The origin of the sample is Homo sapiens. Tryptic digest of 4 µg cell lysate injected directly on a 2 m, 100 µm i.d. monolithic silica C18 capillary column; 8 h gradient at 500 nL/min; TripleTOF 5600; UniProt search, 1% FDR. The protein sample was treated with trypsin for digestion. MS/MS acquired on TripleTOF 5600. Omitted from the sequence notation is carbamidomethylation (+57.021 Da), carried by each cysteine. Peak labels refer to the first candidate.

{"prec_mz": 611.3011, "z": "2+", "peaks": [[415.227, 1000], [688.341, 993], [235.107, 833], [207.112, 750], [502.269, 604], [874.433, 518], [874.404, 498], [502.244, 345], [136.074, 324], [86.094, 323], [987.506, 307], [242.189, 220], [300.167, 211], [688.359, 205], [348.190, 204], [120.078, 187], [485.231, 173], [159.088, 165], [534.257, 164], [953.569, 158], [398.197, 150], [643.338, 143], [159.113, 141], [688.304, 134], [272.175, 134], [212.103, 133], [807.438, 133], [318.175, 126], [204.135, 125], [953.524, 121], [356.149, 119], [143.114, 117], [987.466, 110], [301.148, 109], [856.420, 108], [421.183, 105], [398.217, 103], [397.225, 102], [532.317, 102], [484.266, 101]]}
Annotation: 204.135 = y(2) +GK, 318.175 = y(3) +N, 415.227 = y(4) +P, 502.269 = y(5) +S, 688.341 = y(6) +W, 874.433 = y(7) +W, 987.506 = y(8) +L, 235.107 = b(2) +YA, 348.190 = b(3) +L, 300.167 = y(3)-H2O, 301.148 = y(3)-NH3, 398.197 = y(4)-NH3, 485.231 = y(5)-NH3, 856.420 = y(7)-H2O, 207.112 = a(2), 212.103 = int PN, 86.094 = imm. L/I, 136.074 = imm. Y
Proposed peptide: YALWWSPNGK (0.99)
Molecular formula: C60H80N14O14
Calculated mass: 1220.5978 Da
Intensity explained: 66%
Bonds covered: 7 of 9
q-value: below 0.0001
Source protein: Prolyl endopeptidase FAP (FAP, Q12884)
Protein positions: 210-219
Protein's organism: Homo sapiens